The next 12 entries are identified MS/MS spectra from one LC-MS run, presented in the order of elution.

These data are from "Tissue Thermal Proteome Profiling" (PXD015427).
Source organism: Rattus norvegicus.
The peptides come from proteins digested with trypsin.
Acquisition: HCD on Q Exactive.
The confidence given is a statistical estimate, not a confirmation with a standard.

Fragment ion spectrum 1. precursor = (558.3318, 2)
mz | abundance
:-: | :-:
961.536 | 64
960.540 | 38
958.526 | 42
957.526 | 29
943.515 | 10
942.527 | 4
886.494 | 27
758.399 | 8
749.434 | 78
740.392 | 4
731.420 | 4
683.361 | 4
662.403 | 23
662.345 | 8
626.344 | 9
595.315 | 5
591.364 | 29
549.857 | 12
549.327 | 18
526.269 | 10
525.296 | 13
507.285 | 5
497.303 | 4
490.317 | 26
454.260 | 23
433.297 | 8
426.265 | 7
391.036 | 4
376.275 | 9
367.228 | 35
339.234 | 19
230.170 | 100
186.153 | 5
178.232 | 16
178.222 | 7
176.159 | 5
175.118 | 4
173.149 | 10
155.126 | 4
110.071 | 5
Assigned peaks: 376.28 y1 +K[TMT6plex], 433.30 y2 +G, 490.32 y3 +G, 591.36 y4 +T, 662.40 y5 +A, 749.43 y6 +S, 367.23 b1 +[TMT6plex]-H, 454.26 b2 +S, 525.30 b3 +A, 626.34 b4 +T, 683.36 b5 +G, 740.39 b6 +G, 731.42 y6-H2O, 507.29 b3-H2O, 339.23 a1, 426.27 a2, 497.30 a3, 549.33 precursor-H2O²⁺, 110.07 imm(H), 230.17 tag ion
Sequences that fit: {"[TMT6plex]-HSATGGK[TMT6plex]": 0.99}
Molecular formula: C42[13C]8H84N12[15N]2O14 | Mass error: -0.9 ppm | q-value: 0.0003 | From protein: MAP7 domain-containing protein 2 (Map7d2, D4A4L4) | Position in protein: 409-415

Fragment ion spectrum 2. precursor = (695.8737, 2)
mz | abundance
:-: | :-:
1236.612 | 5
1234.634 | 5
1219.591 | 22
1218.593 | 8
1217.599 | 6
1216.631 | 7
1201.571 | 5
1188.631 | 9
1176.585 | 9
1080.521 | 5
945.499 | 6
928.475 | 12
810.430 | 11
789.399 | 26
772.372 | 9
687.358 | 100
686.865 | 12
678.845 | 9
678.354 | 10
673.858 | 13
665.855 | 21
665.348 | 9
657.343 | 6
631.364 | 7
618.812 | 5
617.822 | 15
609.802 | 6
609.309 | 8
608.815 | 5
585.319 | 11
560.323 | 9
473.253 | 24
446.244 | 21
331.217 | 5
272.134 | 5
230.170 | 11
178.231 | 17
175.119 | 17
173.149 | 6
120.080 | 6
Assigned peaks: 175.12 y1 +R, 789.40 y6, 945.50 y7 +R, 473.25 y7²⁺, 331.22 b1 +[TMT6plex]-T, 446.24 b2 +D, 1216.63 b8, 608.82 b8²⁺, 272.13 y2-NH3, 772.37 y6-NH3, 928.48 y7-NH3, 585.32 b3-NH3, 810.43 b5-NH3, 1188.63 a8, 686.87 precursor-H2O²⁺, 687.36 precursor-NH3²⁺, 120.08 imm(F), 230.17 tag ion
Sequences that fit: {"[TMT6plex]-TDRPQFQNR": 0.98}
Molecular formula: C56[13C]4H96N19[15N]O18 | Mass error: +0.9 ppm | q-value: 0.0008 | From protein: Heterogeneous nuclear ribonucleoprotein U-like 1 (Hnrnpul1, D4A962) | Position in protein: 165-173

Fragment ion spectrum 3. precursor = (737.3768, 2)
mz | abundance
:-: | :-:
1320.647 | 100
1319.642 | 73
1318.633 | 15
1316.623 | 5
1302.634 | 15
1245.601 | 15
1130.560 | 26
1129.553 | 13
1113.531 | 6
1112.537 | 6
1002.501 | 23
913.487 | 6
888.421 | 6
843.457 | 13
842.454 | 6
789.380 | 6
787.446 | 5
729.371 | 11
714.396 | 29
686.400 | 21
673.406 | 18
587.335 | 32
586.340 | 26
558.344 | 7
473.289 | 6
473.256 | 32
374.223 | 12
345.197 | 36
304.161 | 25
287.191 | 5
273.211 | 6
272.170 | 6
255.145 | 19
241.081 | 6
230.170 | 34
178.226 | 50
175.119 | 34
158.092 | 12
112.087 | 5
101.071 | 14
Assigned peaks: 175.12 y1 +R, 304.16 y2 +E, 888.42 y7, 1129.55 y9 +QL, 345.20 b1 +[TMT6plex]-D, 473.26 b2 +Q, 586.34 b3 +L, 714.40 b4 +Q, 842.45 b5 +Q, 913.49 b6 +A, 158.09 y1-NH3, 1112.54 y9-NH3, 558.34 a3, 101.07 imm(Q), 112.09 imm(R-NH3), 230.17 tag ion, 1113.53 y9-NH3+i
Sequences that fit: {"[TMT6plex]-DQLQQAQEER": 0.99}
Molecular formula: C57[13C]4H101N18[15N]O23 | Mass error: -2.2 ppm | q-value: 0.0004 | From protein: GRIP1-associated protein 1 (Gripap1, Q9JHZ4) | Position in protein: 566-575
Apparently also in the isolation window: [TMT6plex]-GSVNVTSNSQPR, charge 2, m/z 737.89; its peaks: 272.17 y2, 374.22 b2, 473.29 b3, 587.34 b4, 686.40 b5, 787.45 b6, 789.38 y7, 1002.50 y9

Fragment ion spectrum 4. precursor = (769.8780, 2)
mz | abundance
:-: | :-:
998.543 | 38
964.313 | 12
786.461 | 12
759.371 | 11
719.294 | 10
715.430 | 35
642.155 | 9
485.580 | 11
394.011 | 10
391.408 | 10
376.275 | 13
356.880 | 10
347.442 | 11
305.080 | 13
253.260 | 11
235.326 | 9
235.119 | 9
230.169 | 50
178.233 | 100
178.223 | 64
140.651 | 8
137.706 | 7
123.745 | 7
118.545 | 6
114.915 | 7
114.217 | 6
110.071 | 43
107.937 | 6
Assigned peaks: 376.28 y1 +K[TMT6plex], 715.43 y5, 786.46 y6 +A, 998.54 y8 +PD, 305.08 b2 +[Acetyl]-M[Oxidation]D, 110.07 imm(H), 230.17 tag ion
Sequences that fit: {"[Acetyl]-M[Oxidation]DVHPDAPGGQK[TMT6plex]": 0.90}
Molecular formula: C62[13C]4H104N17[15N]O22S | Mass error: +1.1 ppm | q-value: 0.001 | From protein: Protein kinase inhibitor beta, cAMP dependent, catalytic, isoform CRA_a (Pkib, F6Q5H6) | Position in protein: 1-12

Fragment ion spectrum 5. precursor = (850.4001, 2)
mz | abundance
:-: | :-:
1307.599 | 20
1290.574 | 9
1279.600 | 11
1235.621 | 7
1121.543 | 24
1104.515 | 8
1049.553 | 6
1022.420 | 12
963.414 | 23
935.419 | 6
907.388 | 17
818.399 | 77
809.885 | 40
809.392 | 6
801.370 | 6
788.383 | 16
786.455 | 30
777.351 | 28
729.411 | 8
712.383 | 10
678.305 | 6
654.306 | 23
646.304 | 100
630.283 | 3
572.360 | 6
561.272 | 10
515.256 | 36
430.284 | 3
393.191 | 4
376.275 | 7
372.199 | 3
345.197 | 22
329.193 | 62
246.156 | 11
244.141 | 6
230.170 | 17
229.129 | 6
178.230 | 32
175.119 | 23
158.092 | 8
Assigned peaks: 175.12 y1 +R, 246.16 y2 +A, 393.19 y3 +M[Oxidation], 678.31 y11²⁺, 345.20 b1 +[TMT6plex]-D, 729.41 b4 +IRD, 1121.54 b7 +YND, 561.27 b7²⁺, 1307.60 b9 +AD, 654.31 b9²⁺, 158.09 y1-NH3, 229.13 y2-NH3, 329.19 y3-CH4SO, 515.26 y5-CH4SO, 630.28 y6-CH4SO, 907.39 y8-CH4SO, 1022.42 y9-CH4SO, 646.30 y11-CH4SO²⁺, 712.38 b4-NH3, 1104.52 b7-NH3, 1290.57 b9-NH3, 430.28 a2, 818.40 precursor-CH4SO²⁺, 230.17 tag ion
Sequences that fit: {"[TMT6plex]-DIRDYNDADM[Oxidation]AR": 0.99}
Molecular formula: C66[13C]4H111N20[15N]O26S | Mass error: +1.3 ppm | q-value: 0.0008 | From protein: LRP chaperone MESD (Mesd, Q5U2R7) | Position in protein: 45-56

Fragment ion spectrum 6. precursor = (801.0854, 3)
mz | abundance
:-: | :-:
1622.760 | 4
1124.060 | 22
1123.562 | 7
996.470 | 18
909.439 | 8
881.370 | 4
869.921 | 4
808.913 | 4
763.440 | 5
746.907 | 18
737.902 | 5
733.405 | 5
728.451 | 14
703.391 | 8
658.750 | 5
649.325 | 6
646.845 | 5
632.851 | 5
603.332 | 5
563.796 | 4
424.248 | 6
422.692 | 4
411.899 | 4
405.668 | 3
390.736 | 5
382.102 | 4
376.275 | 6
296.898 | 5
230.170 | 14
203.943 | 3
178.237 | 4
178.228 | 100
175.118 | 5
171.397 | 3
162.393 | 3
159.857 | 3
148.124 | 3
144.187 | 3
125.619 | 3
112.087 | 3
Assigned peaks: 175.12 y1 +R, 649.33 y6, 909.44 y8 +PY, 996.47 y9 +S, 424.25 b2 +[TMT6plex]-GH, 390.74 b5²⁺ +LSR, 603.33 b9²⁺, 646.85 b10²⁺ +S, 703.39 b11²⁺ +L, 746.91 b12²⁺ +S, 763.44 b5-NH3, 737.90 b12-H2O²⁺, 112.09 imm(R-NH3), 230.17 tag ion
Sequences that fit: {"[TMT6plex]-GHLSRPEAQSLSPYTTSANR": 0.90}
Molecular formula: C99[13C]4H166N31[15N]O34 | Mass error: -0.2 ppm | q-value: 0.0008 | From protein: Metastasis-associated gene family, member 2 (Mta2, B2GV01) | Position in protein: 424-443

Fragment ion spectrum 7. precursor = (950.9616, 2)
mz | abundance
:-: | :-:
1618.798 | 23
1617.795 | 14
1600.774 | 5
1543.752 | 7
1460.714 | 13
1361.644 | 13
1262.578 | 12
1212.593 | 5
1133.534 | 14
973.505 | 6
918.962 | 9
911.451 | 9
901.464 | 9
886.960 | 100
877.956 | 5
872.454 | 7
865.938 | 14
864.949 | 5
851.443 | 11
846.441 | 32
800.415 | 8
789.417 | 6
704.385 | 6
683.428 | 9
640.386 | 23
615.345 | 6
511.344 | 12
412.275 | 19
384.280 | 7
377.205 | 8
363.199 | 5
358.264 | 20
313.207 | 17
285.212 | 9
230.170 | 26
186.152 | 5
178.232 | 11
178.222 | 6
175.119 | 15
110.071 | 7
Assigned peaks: 175.12 y1 +R, 363.20 y3 +ST, 789.42 y7, 377.21 b1 +[TMT6plex]-M[Oxidation], 704.39 b4 +VVE, 872.45 y8-CH4SO, 973.51 y9-CH4SO, 1133.53 y10-CH4SO, 1262.58 y11-CH4SO, 1361.64 y12-CH4SO, 1460.71 y13-CH4SO, 412.28 b2-CH4SO, 511.34 b3-CH4SO, 640.39 b4-CH4SO, 800.42 b5-CH4SO, 901.46 b6-CH4SO, 918.96 precursor-CH4SO²⁺, 230.17 tag ion
Sequences that fit: {"[TMT6plex]-M[Oxidation]VVEC[Carbamidomethyl]TM[Oxidation]NNVVSTR": 0.90}
Molecular formula: C73[13C]4H134N21[15N]O27S3 | Mass error: +1.6 ppm | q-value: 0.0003 | From protein: Fatty acid-binding protein 9 (Fabp9, P55054) | Position in protein: 114-127

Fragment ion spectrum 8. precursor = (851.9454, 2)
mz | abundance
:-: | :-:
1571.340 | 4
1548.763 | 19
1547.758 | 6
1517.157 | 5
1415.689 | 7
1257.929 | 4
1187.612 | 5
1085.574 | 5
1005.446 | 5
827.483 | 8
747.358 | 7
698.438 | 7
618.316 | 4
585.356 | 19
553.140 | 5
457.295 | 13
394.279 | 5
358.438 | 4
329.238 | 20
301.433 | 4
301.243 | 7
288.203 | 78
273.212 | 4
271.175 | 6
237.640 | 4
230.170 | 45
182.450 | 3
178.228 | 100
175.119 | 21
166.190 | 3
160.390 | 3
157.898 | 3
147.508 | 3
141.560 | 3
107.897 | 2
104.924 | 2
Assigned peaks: 175.12 y1 +R, 288.20 y2 +L, 618.32 y5 +NTD, 747.36 y6 +E, 1005.45 y8 +EE, 329.24 b1 +[TMT6plex]-V, 457.30 b2 +Q, 585.36 b3 +Q, 698.44 b4 +L, 827.48 b5 +E, 1085.57 b7 +EE, 1415.69 b10 +NTD, 271.18 y2-NH3, 301.24 a1, 230.17 tag ion
Sequences that fit: {"[TMT6plex]-VQQLEEENTDLR": 0.99}
Molecular formula: C68[13C]4H120N19[15N]O27 | Mass error: +1.5 ppm | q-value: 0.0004 | From protein: Rab11 family-interacting protein 4 (Rab11fip4, D3ZHE5) | Position in protein: 427-438

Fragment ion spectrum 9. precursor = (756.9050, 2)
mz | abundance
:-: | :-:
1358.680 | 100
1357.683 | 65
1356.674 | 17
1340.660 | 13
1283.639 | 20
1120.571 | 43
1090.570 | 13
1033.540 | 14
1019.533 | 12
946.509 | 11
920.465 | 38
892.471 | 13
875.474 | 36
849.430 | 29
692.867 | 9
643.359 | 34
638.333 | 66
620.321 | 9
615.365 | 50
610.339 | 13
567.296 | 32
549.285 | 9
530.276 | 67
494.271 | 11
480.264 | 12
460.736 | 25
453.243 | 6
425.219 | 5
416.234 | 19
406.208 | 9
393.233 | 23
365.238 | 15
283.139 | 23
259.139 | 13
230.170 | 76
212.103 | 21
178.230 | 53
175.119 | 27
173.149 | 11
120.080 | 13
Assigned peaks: 175.12 y1 +R, 494.27 y4 +AFT, 875.47 y8, 946.51 y9 +A, 1033.54 y10 +S, 1120.57 y11 +S, 393.23 b1 +[TMT6plex]-Y, 480.26 b2 +S, 567.30 b3 +S, 638.33 b4 +A, 849.43 b6 +PN, 920.47 b7 +A, 1019.53 b8 +V, 1090.57 b9 +A, 259.14 y2-NH3, 406.21 y3-NH3, 549.29 b3-H2O, 620.32 b4-H2O, 365.24 a1, 610.34 a4, 892.47 a7, 212.10 int. PN, 283.14 int. APN, 453.24 int. PNAVA, 120.08 imm(F), 230.17 tag ion
Sequences that fit: {"[TMT6plex]-YSSAPNAVAFTR": 0.99}
Molecular formula: C65[13C]4H106N17[15N]O20 | Mass error: +1.3 ppm | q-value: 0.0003 | From protein: Ral GEF with PH domain and SH3 binding motif 2 (Ralgps2, A0A0G2JTI5) | Position in protein: 84-95

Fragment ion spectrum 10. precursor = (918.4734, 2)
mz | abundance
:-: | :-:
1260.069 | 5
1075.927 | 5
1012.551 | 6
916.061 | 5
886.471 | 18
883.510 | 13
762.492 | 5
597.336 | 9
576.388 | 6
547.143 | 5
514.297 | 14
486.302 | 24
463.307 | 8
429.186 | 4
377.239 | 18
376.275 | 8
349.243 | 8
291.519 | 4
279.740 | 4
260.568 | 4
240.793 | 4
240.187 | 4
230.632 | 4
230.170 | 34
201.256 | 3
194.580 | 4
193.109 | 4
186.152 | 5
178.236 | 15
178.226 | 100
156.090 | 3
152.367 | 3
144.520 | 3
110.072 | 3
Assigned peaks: 376.28 y1 +K[TMT6plex], 463.31 y2 +S, 576.39 y3 +L, 883.51 y6 +GYS, 1012.55 y7 +E, 377.24 b1 +[TMT6plex]-F, 514.30 b2 +H, 597.34 b3-CH4SO, 349.24 a1, 486.30 a2, 886.47 precursor-CH4SO²⁺, 110.07 imm(H), 230.17 tag ion
Sequences that fit: {"[TMT6plex]-FHM[Oxidation]YEGYSLSK[TMT6plex]": 0.99}
Molecular formula: C79[13C]8H128N16[15N]2O23S | Mass error: -0.4 ppm | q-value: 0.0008 | From protein: Purine nucleoside phosphorylase (Pnp, P85973) | Position in protein: 85-95

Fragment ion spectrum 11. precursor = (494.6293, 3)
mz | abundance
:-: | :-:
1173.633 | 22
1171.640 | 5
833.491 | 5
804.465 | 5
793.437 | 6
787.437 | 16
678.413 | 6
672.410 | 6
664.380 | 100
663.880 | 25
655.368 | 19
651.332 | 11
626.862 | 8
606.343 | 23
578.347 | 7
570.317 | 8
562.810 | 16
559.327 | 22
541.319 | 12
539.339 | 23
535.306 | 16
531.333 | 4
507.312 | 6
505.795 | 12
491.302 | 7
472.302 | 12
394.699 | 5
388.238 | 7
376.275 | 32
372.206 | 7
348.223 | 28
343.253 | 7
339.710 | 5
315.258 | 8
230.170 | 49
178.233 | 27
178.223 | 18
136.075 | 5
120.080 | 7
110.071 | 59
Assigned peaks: 376.28 y1 +K[TMT6plex], 539.34 y2 +Y, 348.22 y3²⁺ +R, 505.80 y6²⁺ +SLD, 570.32 y7²⁺ +E, 343.25 b1 +[TMT6plex]-I, 559.33 b3 +ES, 672.41 b4 +L, 787.44 b5 +D, 678.41 y3-NH3, 339.71 y3-NH3²⁺, 793.44 y4-NH3, 541.32 b3-H2O, 315.26 a1, 531.33 a3, 136.08 imm(Y), 230.17 tag ion
Sequences that fit: {"[TMT6plex]-IESLDRYK[TMT6plex]": 0.99}
Molecular formula: C61[13C]8H114N14[15N]2O19 | Mass error: +0.4 ppm | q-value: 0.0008

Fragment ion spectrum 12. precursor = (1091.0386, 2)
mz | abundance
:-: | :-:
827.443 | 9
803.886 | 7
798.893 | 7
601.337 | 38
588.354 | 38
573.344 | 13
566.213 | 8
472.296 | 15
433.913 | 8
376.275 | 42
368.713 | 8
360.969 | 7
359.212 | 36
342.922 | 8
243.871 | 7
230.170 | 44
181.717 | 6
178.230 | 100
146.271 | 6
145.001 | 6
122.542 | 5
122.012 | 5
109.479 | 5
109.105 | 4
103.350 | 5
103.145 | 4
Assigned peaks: 376.28 y1 +K[TMT6plex], 588.35 y3 +PD, 359.21 b1 +[TMT6plex]-E, 472.30 b2 +L, 601.34 b3 +E, 573.34 a3, 230.17 tag ion
Sequences that fit: {"[TMT6plex]-ELEPEM[Oxidation]EFDVEPDK[TMT6plex]": 0.90}
Molecular formula: C90[13C]8H151N17[15N]2O34S | Mass error: +1.2 ppm | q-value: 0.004 | From protein: Pinin (Pnn, D3ZAY8) | Position in protein: 423-436